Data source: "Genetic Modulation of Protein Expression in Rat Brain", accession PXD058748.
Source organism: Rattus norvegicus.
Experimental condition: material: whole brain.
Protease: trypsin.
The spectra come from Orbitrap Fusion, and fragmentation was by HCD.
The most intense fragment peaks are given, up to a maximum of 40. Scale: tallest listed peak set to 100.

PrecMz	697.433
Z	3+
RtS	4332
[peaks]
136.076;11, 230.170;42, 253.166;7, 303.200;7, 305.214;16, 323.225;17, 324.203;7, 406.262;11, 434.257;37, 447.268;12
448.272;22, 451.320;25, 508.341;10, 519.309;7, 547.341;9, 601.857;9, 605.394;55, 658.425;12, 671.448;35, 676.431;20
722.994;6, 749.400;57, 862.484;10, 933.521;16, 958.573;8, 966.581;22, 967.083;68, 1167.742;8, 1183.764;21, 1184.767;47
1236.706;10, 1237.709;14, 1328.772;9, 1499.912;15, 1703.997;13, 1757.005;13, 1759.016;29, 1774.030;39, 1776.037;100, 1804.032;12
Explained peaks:
b4: 749.40
y3: 605.39
b1: 434.26
y10++: 671.45
y1: 451.32
y4: 676.43
b6: 933.52
tag ion: 305.21
y4-H2O: 658.43
a1: 406.26
y2: 508.34
b5: 862.48
b8++: 601.86
b2: 547.34
y3++: 303.20
Proposed sequence: (+304.21)-ELSDIALRIVAPGK(+304.21)
Posterior probability: 0.99
PTMs: a TMTpro tag on the N-terminus and a TMTpro tag on K14; Calculated mass: 2089.2756 Da; Source protein: Fructose-bisphosphate aldolase C (Aldoc, P09117); Residues: 15-28; Species: Rattus norvegicus